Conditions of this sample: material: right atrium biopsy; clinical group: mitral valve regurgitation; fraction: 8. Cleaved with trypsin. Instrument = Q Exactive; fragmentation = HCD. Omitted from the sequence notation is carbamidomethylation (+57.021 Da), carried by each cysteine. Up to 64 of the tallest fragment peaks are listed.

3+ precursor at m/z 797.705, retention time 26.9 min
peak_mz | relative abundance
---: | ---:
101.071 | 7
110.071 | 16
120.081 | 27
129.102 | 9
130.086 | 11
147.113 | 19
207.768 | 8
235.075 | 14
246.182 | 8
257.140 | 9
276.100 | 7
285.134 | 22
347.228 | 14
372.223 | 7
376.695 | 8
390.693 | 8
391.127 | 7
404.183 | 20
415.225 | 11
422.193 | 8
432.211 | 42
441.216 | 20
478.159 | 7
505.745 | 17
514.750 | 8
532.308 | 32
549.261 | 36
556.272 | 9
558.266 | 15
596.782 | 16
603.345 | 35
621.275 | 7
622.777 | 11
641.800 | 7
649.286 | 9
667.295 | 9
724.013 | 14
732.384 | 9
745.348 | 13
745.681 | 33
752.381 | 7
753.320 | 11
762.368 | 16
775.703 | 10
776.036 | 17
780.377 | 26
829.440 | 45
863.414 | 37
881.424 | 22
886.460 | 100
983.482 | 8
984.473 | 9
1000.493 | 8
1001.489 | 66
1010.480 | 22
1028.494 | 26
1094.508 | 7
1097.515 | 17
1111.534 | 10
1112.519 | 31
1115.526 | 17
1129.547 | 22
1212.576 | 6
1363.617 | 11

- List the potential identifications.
  1) HFHGTSLTFSM[+15.9949]QDGPEAGQTVK (almost certain)

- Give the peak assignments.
  - 147.11: y1 +K
- 246.18: y2 +V
- 347.23: y3 +T
- 532.31: y5 +GQ
- 603.35: y6 +A
- 732.38: y7 +E
- 829.44: y8 +P
- 415.23: y8²⁺
- 886.46: y9 +G
- 1001.49: y10 +D
- 1129.55: y11 +Q
- 1363.62: y13 +SM[+15.9949]
- 285.13: b2 +HF
- 422.19: b3 +H
- 667.30: b6 +GTS
- 780.38: b7 +L
- 390.69: b7²⁺
- 881.42: b8 +T
- 441.22: b8²⁺
- 1028.49: b9 +F
- 514.75: b9²⁺
- 1115.53: b10 +S
- 558.27: b10²⁺
- 753.32: b13²⁺ +M[+15.9949]QD
- 129.10: y1-H2O
- 130.09: y1-NH3
- 983.48: y10-H2O
- 1111.53: y11-H2O
- 1112.52: y11-NH3
- 556.27: y11-H2O²⁺
- 1212.58: y12-CH4SO
- 404.18: b3-H2O
- 649.29: b6-H2O
- 762.37: b7-H2O
- 863.41: b8-H2O
- 432.21: b8-H2O²⁺
- 1010.48: b9-H2O
- 505.75: b9-H2O²⁺
- 1097.52: b10-H2O
- 549.26: b10-H2O²⁺
- 622.78: b11-H2O²⁺
- 257.14: a2
- 752.38: a7
- 1000.49: a9
- 235.08: internal SM[+15.9949]
- 276.10: internal M[+15.9949]Q
- 391.13: internal M[+15.9949]QD
- 478.16: internal SM[+15.9949]QD
- 101.07: immonium Q
- 110.07: immonium H
- 120.08: immonium F